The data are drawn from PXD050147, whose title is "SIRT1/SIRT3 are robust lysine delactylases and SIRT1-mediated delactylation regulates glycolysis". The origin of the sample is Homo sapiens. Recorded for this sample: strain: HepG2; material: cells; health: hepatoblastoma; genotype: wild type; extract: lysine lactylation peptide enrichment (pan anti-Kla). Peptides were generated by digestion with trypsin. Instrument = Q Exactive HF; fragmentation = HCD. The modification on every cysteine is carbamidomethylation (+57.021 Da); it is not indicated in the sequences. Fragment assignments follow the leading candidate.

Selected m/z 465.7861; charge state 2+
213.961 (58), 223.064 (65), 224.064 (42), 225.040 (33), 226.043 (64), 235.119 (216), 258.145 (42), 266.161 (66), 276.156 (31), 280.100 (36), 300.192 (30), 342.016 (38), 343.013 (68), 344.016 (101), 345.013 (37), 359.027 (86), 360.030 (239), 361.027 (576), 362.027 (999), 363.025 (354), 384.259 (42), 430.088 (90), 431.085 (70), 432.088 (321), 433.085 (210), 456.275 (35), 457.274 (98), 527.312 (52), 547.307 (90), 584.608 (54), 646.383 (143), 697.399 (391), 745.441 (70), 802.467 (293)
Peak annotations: [(276.156, "y2"), (547.307, "y4"), (646.383, "y5"), (745.441, "y6"), (802.467, "y7"), (384.259, "b4"), (258.145, "y2-H2O"), (457.274, "precursor-NH3 2+")]
Leading candidate: KGVVK(lac)AEK [highly likely, 90%]
Mods: lactylation on K5
Elemental formula: C41H75N11O13
Matched intensity: 16%
Bond coverage: 5 of 7
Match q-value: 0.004
Precursor neutral mass: 929.558 Da